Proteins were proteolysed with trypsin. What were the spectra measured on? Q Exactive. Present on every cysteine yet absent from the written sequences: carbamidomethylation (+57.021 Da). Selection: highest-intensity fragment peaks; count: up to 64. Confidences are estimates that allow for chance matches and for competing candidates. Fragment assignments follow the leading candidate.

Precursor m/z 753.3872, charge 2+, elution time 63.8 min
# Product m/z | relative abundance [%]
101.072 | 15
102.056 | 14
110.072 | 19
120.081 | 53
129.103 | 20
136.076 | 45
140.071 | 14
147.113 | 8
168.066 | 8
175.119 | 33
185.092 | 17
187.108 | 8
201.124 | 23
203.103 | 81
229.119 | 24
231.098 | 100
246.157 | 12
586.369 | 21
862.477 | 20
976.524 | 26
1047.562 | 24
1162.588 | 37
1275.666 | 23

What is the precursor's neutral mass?
1504.760 Da, calculated as (m/z − 1.00728) × 2.

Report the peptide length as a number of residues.
Residues: 13.

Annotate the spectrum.
231.098: b2, 203.103: a2, 120.081: imm F, 1162.588: y10, 175.119: y1, 976.524: y8, 229.119: int. LD, 1047.562: y9, 1275.666: y11, 201.124: int. LD-CO, 586.369: y5, 862.477: y7, 102.056: imm E, 246.157: y2

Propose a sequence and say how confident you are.
TELDANFENLLAR
Confidence in the match: firm, 99%
Runners-up: -

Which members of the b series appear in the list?
b2.

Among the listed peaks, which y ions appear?
y1, y2, y5, y7, y8, y9, y10 and y11.

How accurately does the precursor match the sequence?
Expected m/z 753.3834; deviation +5.1 ppm.

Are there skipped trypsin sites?
No missed cleavages.